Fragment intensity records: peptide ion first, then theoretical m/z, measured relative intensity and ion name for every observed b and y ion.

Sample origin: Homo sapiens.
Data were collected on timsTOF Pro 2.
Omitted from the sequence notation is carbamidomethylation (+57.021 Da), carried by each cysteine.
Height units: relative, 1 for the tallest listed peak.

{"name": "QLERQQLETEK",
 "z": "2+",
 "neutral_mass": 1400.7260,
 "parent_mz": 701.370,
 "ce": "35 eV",
 "masses": [371.193,377.203,506.246,527.294,619.330,655.352,747.388,783.411,875.447,896.495,1025.537,1031.548,1126.585,1160.591,1255.628,1273.675],
 "heights": [0.61,0.68,0.82,0.42,0.81,0.99,0.75,0.83,1.00,0.36,0.60,0.34,0.63,0.34,0.14,0.46],
 "annotation": ["b3","y3","y4","b4","y5","b5","y6","b6","y7","b7","b8","y8","b9","y9","b10","y10"]}

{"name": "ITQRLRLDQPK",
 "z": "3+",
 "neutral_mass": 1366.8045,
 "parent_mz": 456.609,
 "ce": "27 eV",
 "masses": [244.166,384.746,441.288,498.801,499.299,562.830,577.344,611.357,612.383,627.867,768.484,869.520,996.595],
 "heights": [0.20,0.11,0.33,0.98,0.31,1.00,0.28,0.18,0.17,0.24,0.14,0.04,0.11],
 "annotation": ["y2","b6^2+","b7^2+","b8^2+","b4","b9^2+","y9^2+","b10^2+","b5","y10^2+","b6","y7","b8"]}

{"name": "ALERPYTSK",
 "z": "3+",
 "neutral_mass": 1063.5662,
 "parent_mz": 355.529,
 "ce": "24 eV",
 "masses": [234.145,376.208,416.222,440.730,497.272,498.256,751.410],
 "heights": [0.34,1.00,0.74,0.75,0.69,0.60,0.83],
 "annotation": ["y2","y6^2+","b7^2+","y7^2+","y8^2+","y4","y6"]}

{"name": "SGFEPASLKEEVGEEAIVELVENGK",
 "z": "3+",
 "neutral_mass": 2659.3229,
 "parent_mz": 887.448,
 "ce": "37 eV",
 "masses": [292.129,318.177,421.172,444.245,447.220,500.787,546.288,589.262,637.817,659.372,676.294,730.849,788.415,789.378,795.370,830.889,887.431,887.483,917.473,936.965,1000.567,1001.486,1036.542,1058.028,1071.604,1072.060,1120.586,1172.084,1175.558,1185.108,1200.647,1274.626,1329.690,1331.648,1660.770],
 "heights": [0.72,0.44,1.00,0.77,0.31,0.58,0.30,0.05,0.35,0.41,0.58,0.75,0.36,0.40,0.62,0.91,0.76,0.45,0.27,0.50,0.72,0.43,0.46,0.52,0.26,0.18,0.34,0.29,0.33,0.36,0.25,0.30,0.10,0.37,0.23],
 "annotation": ["b3","y3","b4","y8^2+","y4","y9^2+","y5","b6","b12^2+","y6","b7","b14^2+","y7","b8","b15^2+","b16^2+","b17^2+","y8","b9","b18^2+","y9","b19^2+","y19^2+","b20^2+","y10","y20^2+","y21^2+","b22^2+","b11","y22^2+","y11","b12","y12","b13","b16"]}

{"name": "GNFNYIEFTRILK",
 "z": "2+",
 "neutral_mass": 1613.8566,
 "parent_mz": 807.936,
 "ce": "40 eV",
 "masses": [319.140,373.281,433.183,529.382,596.246,630.430,709.330,777.498,906.541,1019.625,1182.688,1242.590,1296.731,1355.674,1443.799,1468.758],
 "heights": [1.00,0.61,0.54,0.47,0.45,0.93,0.49,0.53,0.89,0.76,0.53,0.31,0.15,0.53,0.49,0.28],
 "annotation": ["b3","y3","b4","y4","b5","y5","b6","y6","y7","y8","y9","b10","y10","b11","y11","b12"]}

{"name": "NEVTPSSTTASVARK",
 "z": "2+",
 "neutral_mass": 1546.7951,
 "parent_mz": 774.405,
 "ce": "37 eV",
 "masses": [244.093,343.161,444.209,732.436,920.516,1104.601,1205.648],
 "heights": [0.54,0.70,1.00,0.34,0.69,0.25,0.35],
 "annotation": ["b2","b3","b4","y7","y9","y11","y12"]}

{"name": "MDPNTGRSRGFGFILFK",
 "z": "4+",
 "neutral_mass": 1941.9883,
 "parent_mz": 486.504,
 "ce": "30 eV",
 "masses": [294.181,407.265,667.418,712.330,800.441,871.508,928.529,1276.585],
 "heights": [0.82,0.98,0.61,1.00,0.87,0.23,0.07,0.62],
 "annotation": ["y2","y3","y5","b13^2+","y14^2+","y7","y8","b12"]}

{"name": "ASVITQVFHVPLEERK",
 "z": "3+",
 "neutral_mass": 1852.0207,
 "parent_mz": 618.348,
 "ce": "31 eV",
 "masses": [258.145,371.229,386.222,432.257,435.756,561.299,577.819,590.330,600.335,627.354,674.383,691.383,711.393,741.907,771.436,798.449,846.472,847.983,870.504,891.499,983.531,1007.563,1154.632,1253.700,1381.759],
 "heights": [0.20,0.14,0.13,0.09,0.22,0.10,0.12,0.29,0.11,0.43,0.16,0.13,0.09,1.00,0.45,0.30,0.05,0.15,0.09,0.24,0.13,0.10,0.06,0.07,0.01],
 "annotation": ["b3","b4","y6^2+","y3","y7^2+","y4","y9^2+","b11^2+","b6","y10^2+","y5","y11^2+","b13^2+","y12^2+","y6","y13^2+","b8","y14^2+","y7","y15^2+","b9","y8","y9","y10","y11"]}

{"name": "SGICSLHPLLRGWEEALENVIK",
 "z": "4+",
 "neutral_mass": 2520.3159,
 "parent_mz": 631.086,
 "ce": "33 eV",
 "masses": [505.208,739.390,883.994,915.515,1025.015,1132.596],
 "heights": [0.97,0.53,0.91,0.53,0.92,1.00],
 "annotation": ["b5","b13^2+","y15^2+","y8","b18^2+","y19^2+"]}

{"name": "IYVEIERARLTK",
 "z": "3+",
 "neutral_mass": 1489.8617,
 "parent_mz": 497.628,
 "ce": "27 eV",
 "masses": [277.155,372.746,376.223,437.267,493.809,517.346,558.330,588.383,607.864,672.885,689.396],
 "heights": [0.17,0.22,0.11,0.29,0.18,0.09,0.19,0.13,1.00,0.12,0.66],
 "annotation": ["b2","y6^2+","b3","y7^2+","y8^2+","y4","y9^2+","y5","y10^2+","b11^2+","y11^2+"]}

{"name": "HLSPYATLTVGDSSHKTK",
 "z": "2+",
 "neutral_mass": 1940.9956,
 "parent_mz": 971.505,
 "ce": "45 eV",
 "masses": [338.182,669.336,859.427,883.467,958.495,1059.543,1344.712,1604.828],
 "heights": [0.68,0.40,0.25,1.00,0.96,0.31,0.31,0.10],
 "annotation": ["b3","b6","y8","b8","y9","y10","y13","y15"]}